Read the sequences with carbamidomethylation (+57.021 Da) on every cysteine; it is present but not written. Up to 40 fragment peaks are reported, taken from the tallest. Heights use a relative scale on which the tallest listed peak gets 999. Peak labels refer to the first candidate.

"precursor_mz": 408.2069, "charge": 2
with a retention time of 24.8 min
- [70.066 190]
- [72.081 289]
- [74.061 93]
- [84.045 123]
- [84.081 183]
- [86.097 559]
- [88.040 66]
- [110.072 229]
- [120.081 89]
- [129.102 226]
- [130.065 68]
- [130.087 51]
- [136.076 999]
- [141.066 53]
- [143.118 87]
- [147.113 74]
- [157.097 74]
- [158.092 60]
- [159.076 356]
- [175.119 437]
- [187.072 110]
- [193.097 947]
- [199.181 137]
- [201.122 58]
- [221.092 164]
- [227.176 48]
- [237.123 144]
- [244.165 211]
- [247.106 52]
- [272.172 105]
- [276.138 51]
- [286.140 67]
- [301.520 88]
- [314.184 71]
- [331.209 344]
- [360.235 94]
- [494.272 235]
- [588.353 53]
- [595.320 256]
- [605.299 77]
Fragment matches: 175.119 -> y_1 | 331.209 -> y_3 | 494.272 -> y_4 | 595.320 -> y_5 | 221.092 -> b_2 | 158.092 -> y_1-NH3 | 314.184 -> y_3-NH3 | 193.097 -> a_2 | 129.102 -> internal-GV-CO | 157.097 -> internal-GV | 72.081 -> imm. V | 74.061 -> imm. T | 136.076 -> imm. Y
Rank 1: GYTYGVR
Posterior probability: 99%
Runners-up: none close
Modifications: none
Calculated monoisotopic mass: 814.3974 Da
Matched intensity: 55%
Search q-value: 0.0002
From protein: Insulinase family protein (OGH68_27900, A0ABY6IIH3)
Residues: 302-308
Measured neutral mass: 814.399 Da
Residues the ladder does not order: G1-Y2, G5-V6

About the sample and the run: The sample is from Streptomyces peucetius subsp. caesius. Protease used: trypsin. Precursors were fragmented using HCD; instrument: Q Exactive HF.